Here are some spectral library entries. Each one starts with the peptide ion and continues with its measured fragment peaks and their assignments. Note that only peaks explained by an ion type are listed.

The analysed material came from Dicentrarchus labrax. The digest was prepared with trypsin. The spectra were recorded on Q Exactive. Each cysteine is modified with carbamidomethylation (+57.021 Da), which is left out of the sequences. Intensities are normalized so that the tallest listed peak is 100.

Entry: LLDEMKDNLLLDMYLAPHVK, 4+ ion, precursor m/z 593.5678
```text
m/z: 199.180 Int.: 91.02 <a2>,
m/z: 201.123 Int.: 24.06 <internal LD-CO>,
m/z: 227.175 Int.: 22.29 <b2>,
m/z: 229.118 Int.: 19.33 <internal LD>,
m/z: 235.118 Int.: 70.81 <internal PH>,
m/z: 237.134 Int.: 20.28 <internal HV>,
m/z: 246.181 Int.: 15.69 <y2>,
m/z: 334.187 Int.: 15.20 <internal PHV>,
m/z: 342.202 Int.: 19.41 <b3>,
m/z: 383.239 Int.: 31.04 <y3>,
m/z: 480.293 Int.: 100.00 <y4>,
m/z: 551.328 Int.: 41.84 <y5>,
m/z: 664.411 Int.: 37.81 <y6>,
m/z: 827.473 Int.: 22.92 <y7>,
m/z: 828.478 Int.: 23.78 <y7+i>,
m/z: 958.517 Int.: 14.56 <y8>,
m/z: 959.448 Int.: 32.30 <b8>,
m/z: 1072.531 Int.: 25.08 <b9>,
m/z: 1073.540 Int.: 40.48 <y9>,
m/z: 1186.626 Int.: 22.90 <y10>
```
Confidence: 0.99